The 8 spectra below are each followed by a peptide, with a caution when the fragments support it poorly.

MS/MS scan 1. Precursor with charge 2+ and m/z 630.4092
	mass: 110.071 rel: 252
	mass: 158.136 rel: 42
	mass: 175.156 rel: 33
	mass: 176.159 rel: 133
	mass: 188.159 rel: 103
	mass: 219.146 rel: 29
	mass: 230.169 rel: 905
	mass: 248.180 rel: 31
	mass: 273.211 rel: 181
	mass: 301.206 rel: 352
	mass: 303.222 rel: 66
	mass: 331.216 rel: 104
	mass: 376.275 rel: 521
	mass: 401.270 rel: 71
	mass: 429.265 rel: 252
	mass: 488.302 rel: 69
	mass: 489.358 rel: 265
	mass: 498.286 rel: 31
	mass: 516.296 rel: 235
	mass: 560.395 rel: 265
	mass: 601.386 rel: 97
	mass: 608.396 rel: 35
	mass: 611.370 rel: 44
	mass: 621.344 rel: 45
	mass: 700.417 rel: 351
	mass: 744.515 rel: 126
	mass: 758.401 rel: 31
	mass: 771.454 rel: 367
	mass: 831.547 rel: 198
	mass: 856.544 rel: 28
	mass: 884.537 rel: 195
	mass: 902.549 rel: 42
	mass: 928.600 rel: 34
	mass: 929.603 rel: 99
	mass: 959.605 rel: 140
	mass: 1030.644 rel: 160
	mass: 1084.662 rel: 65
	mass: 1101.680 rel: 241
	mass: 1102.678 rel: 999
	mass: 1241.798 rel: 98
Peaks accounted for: 376.275 (y1) | 489.358 (y2) | 560.395 (y3) | 744.515 (y5) | 831.547 (y6) | 959.605 (y7) | 301.206 (b1) | 429.265 (b2) | 516.296 (b3) | 700.417 (b5) | 771.454 (b6) | 884.537 (b7) | 498.286 (b3-H2O) | 611.370 (b4-H2O) | 273.211 (a1) | 401.270 (a2) | 488.302 (a3) | 856.544 (a7) | 230.169 (intact tag)
Peptide candidates:
1. [TMT6plex]-AQSLAALK[TMT6plex] | 90%

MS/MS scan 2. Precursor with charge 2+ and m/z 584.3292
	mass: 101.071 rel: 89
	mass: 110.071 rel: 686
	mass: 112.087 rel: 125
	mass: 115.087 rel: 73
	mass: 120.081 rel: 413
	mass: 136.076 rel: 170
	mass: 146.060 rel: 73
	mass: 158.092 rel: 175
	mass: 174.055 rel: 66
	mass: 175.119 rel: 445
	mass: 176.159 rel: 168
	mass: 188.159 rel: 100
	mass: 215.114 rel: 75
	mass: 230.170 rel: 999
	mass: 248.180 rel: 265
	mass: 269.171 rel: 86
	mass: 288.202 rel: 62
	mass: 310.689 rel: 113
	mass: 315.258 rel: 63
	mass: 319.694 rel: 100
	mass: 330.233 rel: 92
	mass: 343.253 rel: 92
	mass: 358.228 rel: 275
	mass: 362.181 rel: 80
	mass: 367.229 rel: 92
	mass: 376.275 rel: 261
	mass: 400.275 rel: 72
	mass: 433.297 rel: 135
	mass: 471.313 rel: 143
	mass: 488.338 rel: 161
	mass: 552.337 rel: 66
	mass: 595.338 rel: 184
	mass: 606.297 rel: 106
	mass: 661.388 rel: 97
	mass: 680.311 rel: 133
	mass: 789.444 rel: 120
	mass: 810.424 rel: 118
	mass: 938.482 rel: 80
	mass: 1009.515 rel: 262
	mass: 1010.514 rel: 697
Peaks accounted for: no ion series assigned
Peptide candidates: no confident match

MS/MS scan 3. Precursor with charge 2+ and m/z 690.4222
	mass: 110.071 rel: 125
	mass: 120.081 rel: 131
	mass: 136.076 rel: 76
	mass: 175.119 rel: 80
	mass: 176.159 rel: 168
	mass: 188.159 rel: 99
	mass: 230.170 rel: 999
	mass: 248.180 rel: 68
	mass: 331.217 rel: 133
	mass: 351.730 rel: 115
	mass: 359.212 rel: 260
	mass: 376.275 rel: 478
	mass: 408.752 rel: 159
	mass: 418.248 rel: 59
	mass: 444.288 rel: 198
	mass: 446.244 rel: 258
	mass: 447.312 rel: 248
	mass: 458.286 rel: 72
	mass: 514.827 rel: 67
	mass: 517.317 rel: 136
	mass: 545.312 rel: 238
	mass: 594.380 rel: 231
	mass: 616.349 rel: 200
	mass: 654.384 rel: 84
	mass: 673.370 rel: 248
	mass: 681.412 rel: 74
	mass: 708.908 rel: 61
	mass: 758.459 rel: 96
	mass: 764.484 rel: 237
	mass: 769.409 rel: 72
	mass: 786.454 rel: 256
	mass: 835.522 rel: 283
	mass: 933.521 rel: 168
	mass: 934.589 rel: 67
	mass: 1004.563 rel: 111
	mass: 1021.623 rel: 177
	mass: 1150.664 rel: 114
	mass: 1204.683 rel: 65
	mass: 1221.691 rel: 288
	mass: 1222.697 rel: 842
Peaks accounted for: no ion series assigned
Peptide candidates: no confident match

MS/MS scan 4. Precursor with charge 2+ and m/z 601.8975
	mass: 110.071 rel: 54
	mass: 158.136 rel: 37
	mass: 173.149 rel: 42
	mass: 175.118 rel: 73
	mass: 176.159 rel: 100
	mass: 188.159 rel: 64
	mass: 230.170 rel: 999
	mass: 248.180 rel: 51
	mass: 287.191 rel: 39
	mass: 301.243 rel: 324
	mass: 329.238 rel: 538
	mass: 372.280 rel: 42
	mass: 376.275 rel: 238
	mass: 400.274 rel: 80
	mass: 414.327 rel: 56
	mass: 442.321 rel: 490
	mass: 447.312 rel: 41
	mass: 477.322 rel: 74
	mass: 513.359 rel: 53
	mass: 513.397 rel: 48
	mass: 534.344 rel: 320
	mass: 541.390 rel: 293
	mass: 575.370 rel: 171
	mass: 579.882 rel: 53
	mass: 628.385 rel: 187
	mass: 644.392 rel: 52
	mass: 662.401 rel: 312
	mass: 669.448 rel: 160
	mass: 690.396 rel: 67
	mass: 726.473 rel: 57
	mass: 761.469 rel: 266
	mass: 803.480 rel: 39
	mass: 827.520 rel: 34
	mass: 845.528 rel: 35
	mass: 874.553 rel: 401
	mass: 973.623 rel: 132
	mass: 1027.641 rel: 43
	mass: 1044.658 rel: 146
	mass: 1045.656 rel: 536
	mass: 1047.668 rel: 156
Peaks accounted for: 376.275 (y1) | 477.322 (y2) | 534.344 (y3) | 662.401 (y4) | 761.469 (y5) | 874.553 (y6) | 329.238 (b1) | 442.321 (b2) | 541.390 (b3) | 669.448 (b4) | 726.473 (b5) | 827.520 (b6) | 644.392 (y4-H2O) | 301.243 (a1) | 414.327 (a2) | 513.397 (a3) | 230.170 (intact tag)
Peptide candidates:
1. [TMT6plex]-VLVQGTK[TMT6plex] | 95%

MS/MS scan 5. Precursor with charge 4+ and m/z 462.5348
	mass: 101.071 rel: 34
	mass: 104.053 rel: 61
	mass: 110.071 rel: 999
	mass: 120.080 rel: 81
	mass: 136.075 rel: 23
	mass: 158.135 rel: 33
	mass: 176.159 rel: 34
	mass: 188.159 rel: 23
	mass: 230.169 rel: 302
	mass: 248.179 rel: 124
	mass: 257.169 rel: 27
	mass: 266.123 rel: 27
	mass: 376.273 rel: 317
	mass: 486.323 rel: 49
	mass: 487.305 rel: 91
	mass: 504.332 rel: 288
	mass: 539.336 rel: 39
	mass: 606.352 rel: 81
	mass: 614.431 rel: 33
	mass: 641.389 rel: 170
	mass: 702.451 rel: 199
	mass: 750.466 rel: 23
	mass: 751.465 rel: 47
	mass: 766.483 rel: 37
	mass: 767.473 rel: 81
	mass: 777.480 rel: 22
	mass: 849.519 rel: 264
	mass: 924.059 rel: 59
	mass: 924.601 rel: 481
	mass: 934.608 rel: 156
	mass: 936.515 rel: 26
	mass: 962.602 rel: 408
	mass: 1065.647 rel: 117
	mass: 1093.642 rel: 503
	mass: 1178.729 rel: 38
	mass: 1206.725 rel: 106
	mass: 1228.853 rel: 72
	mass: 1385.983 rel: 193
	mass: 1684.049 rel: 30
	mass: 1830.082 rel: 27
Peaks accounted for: 376.273 (y1) | 504.332 (y2) | 641.389 (y3) | 702.451 (b2) | 849.519 (b3) | 962.602 (b4) | 1093.642 (b5) | 1206.725 (b6) | 486.323 (y2-H2O) | 487.305 (y2-NH3) | 934.608 (a4) | 1065.647 (a5) | 1178.729 (a6) | 924.059 (precursor^2+) | 266.123 (int(HQ)) | 101.071 (immonium Q) | 104.053 (immonium M) | 110.071 (immonium H) | 120.080 (immonium F) | 230.169 (intact tag)
Peptide candidates:
1. [TMT6plex]-K[TMT6plex]DFIMIHQK[TMT6plex] | 98%

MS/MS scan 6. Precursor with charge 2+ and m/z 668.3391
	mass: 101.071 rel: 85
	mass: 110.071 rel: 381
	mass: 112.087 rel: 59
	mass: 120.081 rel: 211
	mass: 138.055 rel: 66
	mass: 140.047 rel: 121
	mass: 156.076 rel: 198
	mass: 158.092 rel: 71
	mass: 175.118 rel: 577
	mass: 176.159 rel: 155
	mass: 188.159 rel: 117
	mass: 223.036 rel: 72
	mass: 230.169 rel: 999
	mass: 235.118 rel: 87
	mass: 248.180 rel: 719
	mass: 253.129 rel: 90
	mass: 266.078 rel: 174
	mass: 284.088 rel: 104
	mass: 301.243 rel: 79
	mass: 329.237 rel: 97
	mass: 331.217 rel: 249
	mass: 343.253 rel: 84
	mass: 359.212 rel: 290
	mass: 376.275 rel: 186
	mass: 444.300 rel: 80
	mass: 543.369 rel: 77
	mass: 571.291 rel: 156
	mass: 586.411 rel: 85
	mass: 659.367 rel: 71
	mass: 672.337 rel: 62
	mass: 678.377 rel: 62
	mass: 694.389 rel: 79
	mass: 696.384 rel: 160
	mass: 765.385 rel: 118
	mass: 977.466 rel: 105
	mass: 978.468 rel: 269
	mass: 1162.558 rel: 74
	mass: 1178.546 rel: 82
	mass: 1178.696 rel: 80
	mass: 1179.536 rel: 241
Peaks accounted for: 175.118 (y1) | 765.385 (y6) | 977.466 (y8) | 359.212 (b1) | 571.291 (b3) | 672.337 (b4) | 158.092 (y1-NH3) | 331.217 (a1) | 112.087 (immonium R-NH3) | 120.081 (immonium F) | 230.169 (intact tag)
Peptide candidates:
1. [TMT6plex]-EPDTFNLDR | 60%

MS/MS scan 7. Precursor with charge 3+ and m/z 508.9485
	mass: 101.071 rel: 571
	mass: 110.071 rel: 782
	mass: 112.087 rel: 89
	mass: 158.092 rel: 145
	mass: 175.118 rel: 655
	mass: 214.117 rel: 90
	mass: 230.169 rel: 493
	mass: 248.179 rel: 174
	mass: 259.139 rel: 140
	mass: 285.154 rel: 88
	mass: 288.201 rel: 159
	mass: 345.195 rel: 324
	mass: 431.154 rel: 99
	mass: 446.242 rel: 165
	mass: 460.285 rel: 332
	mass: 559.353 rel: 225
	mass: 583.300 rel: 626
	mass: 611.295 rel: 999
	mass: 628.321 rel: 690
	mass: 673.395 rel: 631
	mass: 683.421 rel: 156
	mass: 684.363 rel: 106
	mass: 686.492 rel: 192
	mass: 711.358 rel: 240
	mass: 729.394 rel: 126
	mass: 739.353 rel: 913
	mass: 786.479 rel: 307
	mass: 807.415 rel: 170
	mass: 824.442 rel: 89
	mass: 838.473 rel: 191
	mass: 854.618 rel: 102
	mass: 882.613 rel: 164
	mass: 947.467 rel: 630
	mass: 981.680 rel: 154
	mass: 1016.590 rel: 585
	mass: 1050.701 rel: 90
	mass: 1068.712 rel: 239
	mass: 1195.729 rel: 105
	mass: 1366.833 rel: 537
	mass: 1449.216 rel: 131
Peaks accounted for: 175.118 (y1) | 460.285 (y4) | 559.353 (y5) | 673.395 (y6) | 786.479 (y7) | 345.195 (b1) | 611.295 (b3) | 739.353 (b4) | 158.092 (y1-NH3) | 259.139 (y2-NH3) | 446.242 (a2) | 583.300 (a3) | 711.358 (a4) | 214.117 (int(NV)) | 285.154 (int(NVA)) | 101.071 (immonium Q) | 110.071 (immonium H) | 112.087 (immonium R-NH3) | 230.169 (intact tag)
Peptide candidates:
1. [TMT6plex]-DEHQINVALTR | 99%

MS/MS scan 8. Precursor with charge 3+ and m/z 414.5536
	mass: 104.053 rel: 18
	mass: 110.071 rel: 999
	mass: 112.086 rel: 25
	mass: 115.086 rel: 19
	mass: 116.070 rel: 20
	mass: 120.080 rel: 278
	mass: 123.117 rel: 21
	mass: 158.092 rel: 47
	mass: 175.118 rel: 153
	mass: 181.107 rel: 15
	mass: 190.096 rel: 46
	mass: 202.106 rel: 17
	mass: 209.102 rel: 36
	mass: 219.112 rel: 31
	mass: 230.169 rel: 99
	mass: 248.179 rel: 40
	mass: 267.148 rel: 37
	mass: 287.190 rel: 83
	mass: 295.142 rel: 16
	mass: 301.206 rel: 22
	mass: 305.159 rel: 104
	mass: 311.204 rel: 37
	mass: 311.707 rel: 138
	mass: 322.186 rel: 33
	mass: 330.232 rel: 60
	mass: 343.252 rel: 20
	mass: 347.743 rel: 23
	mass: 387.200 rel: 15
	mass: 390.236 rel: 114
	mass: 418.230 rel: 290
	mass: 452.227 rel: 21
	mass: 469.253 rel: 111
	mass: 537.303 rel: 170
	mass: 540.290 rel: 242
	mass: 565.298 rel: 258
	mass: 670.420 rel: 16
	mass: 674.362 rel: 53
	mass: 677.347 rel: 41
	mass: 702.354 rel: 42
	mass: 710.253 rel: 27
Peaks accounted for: 175.118 (y1) | 322.186 (y2) | 469.253 (y3) | 540.290 (y4) | 677.347 (y5) | 287.190 (b1) | 418.230 (b2) | 565.298 (b3) | 702.354 (b4) | 387.200 (b5^2+) | 158.092 (y1-NH3) | 305.159 (y2-NH3) | 452.227 (y3-NH3) | 390.236 (a2) | 537.303 (a3) | 674.362 (a4) | 181.107 (int(HA-CO)) | 209.102 (int(HA)) | 219.112 (int(AF)) | 267.148 (int(FF-CO)) | 295.142 (int(FF)) | 104.053 (immonium M) | 110.071 (immonium H) | 112.086 (immonium R-NH3) | 120.080 (immonium F) | 230.169 (intact tag)
Peptide candidates:
1. [TMT6plex]-GMFHAFFR | 98%

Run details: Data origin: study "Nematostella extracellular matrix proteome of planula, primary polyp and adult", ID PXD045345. The sample under study is from Nematostella vectensis. The proteins had been digested by trypsin. Acquisition instrument: Q Exactive.